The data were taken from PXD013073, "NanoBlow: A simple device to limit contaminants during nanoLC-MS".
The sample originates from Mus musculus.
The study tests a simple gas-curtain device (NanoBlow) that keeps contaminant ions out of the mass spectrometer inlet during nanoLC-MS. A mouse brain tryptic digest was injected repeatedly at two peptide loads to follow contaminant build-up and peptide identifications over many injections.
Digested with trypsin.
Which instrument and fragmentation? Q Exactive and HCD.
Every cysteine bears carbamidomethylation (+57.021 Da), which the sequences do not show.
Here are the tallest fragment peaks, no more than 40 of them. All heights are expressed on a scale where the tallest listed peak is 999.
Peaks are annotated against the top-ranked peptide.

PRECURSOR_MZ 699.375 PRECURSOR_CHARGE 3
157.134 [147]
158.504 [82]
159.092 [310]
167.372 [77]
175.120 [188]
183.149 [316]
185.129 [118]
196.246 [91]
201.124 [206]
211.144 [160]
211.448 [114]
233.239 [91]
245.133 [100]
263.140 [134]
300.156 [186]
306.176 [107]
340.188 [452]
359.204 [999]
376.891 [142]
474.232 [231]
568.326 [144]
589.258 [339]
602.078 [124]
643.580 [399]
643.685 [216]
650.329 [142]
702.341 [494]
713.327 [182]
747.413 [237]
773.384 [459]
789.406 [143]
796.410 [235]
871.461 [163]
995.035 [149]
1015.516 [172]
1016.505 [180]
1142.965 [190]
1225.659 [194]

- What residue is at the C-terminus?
  Arginine (R)

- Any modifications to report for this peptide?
  No, none to report.

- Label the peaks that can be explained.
  y1+ 175.120 | y3+ 359.204 | y4+ 474.232 | y5+ 589.258 | y6+ 702.341 | y7+ 773.384 | y9+ 1015.516 | y11+ 1225.659 | b2+ 201.124 | b8+ 871.461 | IA-CO internal 157.134 | PI-CO internal 183.149 | IA internal 185.129 | PI internal 211.144 | ALD internal 300.156 | PIE internal 340.188 | imm W 159.092

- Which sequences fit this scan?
  #1 ISWLTNGVPIEIALDDPSR [99%]

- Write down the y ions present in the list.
  y1, y3, y4, y5, y6, y7, y9 and y11.